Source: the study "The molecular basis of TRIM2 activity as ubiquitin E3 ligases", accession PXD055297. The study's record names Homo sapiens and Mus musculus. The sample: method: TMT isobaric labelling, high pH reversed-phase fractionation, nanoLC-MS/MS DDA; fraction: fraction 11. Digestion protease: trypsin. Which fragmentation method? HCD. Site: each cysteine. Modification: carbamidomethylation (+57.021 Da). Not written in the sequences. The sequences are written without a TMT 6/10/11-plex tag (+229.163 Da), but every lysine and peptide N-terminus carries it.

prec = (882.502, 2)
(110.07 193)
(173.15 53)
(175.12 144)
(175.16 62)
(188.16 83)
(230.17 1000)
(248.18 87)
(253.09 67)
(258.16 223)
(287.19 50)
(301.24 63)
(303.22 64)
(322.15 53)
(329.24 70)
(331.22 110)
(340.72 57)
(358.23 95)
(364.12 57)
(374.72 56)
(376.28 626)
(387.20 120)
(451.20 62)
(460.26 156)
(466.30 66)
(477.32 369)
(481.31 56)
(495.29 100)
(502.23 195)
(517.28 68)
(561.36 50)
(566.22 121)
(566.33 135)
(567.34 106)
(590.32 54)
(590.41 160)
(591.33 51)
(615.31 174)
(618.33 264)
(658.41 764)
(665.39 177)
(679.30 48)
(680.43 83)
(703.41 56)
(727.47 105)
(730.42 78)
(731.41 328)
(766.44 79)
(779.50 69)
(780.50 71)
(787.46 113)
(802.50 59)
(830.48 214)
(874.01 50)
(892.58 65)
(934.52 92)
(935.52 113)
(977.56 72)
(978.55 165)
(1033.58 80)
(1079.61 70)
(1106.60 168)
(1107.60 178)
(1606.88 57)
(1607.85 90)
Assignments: 230.17 is whole tag, 303.22 is a1, 331.22 is b1, 376.28 is y1, 460.26 is b2, 517.28 is b3, 561.36 is y3, 618.33 is b4, 658.41 is y4, 731.41 is b5, 787.46 is y5, 830.48 is b6, 934.52 is y6, 977.56 is b7, 1033.58 is y7, 1106.60 is b8, 1107.60 is b8 M+1
Best candidate: TEGTLVFEPGQK
Match confidence: firm
Calculated monoisotopic mass: 1762.9871 Da; Matched intensity: 48%; Bonds covered: 10 of 11; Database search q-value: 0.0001; Protein match: Adhesion G-protein coupled receptor V1 (Adgrv1, Q8VHN7); Location: 5555-5566; Organism: Mus musculus; Observed mass: 1762.989 Da